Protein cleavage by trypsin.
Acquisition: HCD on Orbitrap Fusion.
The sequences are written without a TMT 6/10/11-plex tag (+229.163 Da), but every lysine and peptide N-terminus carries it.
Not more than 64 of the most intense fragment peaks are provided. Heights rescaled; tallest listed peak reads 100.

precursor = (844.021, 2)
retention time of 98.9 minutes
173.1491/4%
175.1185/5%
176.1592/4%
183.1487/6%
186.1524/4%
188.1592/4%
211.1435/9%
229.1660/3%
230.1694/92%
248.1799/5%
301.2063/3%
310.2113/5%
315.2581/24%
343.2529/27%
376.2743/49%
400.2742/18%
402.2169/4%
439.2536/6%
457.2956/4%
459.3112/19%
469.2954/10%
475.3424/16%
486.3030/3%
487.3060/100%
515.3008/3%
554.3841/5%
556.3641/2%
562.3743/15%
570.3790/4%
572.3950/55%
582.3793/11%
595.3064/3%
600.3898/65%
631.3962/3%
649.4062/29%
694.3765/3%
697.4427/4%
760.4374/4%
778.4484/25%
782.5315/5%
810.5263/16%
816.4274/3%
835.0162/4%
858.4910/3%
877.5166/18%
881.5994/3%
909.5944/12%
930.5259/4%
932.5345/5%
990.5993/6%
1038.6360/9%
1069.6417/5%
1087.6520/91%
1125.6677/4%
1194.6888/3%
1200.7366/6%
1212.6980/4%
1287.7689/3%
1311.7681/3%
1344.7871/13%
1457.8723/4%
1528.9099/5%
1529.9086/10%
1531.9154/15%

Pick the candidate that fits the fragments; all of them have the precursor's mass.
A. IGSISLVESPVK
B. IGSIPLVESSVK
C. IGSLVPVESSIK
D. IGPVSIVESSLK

The peptide is IGSIPLVESSVK (B).

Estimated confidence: 99%
Peak labels: [(183.1487, "IP-CO internal"), (211.1435, "IP internal"), (230.1694, "whole tag"), (310.2113, "PLV internal"), (315.2581, "a1"), (343.2529, "b1"), (376.2743, "y1"), (400.2742, "b2"), (439.2536, "PLVE internal"), (459.3112, "a3"), (469.2954, "b3-H2O"), (475.3424, "y2"), (487.3060, "b3"), (562.3743, "y3"), (572.3950, "a4"), (582.3793, "b4-H2O"), (600.3898, "b4"), (631.3962, "y4-H2O"), (649.4062, "y4"), (697.4427, "b5"), (760.4374, "y5-H2O"), (778.4484, "y5"), (782.5315, "a6"), (810.5263, "b6"), (835.0162, "precursor-H2O^2"), (877.5166, "y6"), (881.5994, "a7"), (909.5944, "b7"), (990.5993, "y7"), (1038.6360, "b8"), (1069.6417, "y8-H2O"), (1087.6520, "y8"), (1125.6677, "b9"), (1194.6888, "b10-H2O"), (1200.7366, "y9"), (1212.6980, "b10"), (1287.7689, "y10"), (1311.7681, "b11"), (1344.7871, "y11")]